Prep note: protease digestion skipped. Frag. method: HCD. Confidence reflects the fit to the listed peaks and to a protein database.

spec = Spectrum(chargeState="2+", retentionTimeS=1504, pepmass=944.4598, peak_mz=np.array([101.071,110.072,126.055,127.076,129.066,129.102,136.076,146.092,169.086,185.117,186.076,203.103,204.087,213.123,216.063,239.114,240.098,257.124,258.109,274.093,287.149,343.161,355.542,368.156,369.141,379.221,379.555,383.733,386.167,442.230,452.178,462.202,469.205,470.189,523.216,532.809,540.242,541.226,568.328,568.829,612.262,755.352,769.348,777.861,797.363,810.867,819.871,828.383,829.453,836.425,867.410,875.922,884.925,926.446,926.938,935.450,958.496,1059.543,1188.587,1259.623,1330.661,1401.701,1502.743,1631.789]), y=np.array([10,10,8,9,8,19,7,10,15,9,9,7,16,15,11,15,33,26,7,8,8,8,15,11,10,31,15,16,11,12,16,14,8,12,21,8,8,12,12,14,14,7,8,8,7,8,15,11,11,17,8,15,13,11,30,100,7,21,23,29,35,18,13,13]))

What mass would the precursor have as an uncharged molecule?
It is 1886.905 Da, since (m/z − 1.00728) × 2 gives that value.

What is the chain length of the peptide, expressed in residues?
Peptide length = 17 residues.

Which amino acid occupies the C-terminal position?
It is threonine (T).

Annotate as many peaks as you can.
m/z 829.45: y7
m/z 958.50: y8
m/z 1059.54: y9
m/z 1188.59: y10
m/z 1259.62: y11
m/z 1330.66: y12
m/z 1401.70: y13
m/z 1502.74: y14
m/z 1631.79: y15
m/z 257.12: b2
m/z 386.17: b3
m/z 777.86: b14^2
m/z 828.38: b15^2
m/z 884.93: b16^2
m/z 239.11: b2-H2O
m/z 240.10: b2-NH3
m/z 368.16: b3-H2O
m/z 369.14: b3-NH3
m/z 469.21: b4-H2O
m/z 470.19: b4-NH3
m/z 540.24: b5-H2O
m/z 541.23: b5-NH3
m/z 612.26: b6-NH3
m/z 769.35: b14-NH3^2
m/z 819.87: b15-NH3^2
m/z 875.92: b16-H2O^2
m/z 101.07: a1
m/z 935.45: precursor-H2O^2
m/z 258.11: int QE
m/z 343.16: int AAAE
m/z 110.07: imm(H)

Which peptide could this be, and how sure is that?
QQETAAAETETRTHTLT [99%]

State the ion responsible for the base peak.
The peak at m/z 935.450 is precursor-H2O^2: the whole peptide after loss of water.

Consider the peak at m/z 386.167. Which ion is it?
The signal at m/z 386.167 corresponds to b3, namely the first 3 residues (QQE), charge 1+.

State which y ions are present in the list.
y7, y8, y9, y10, y11, y12, y13, y14 and y15.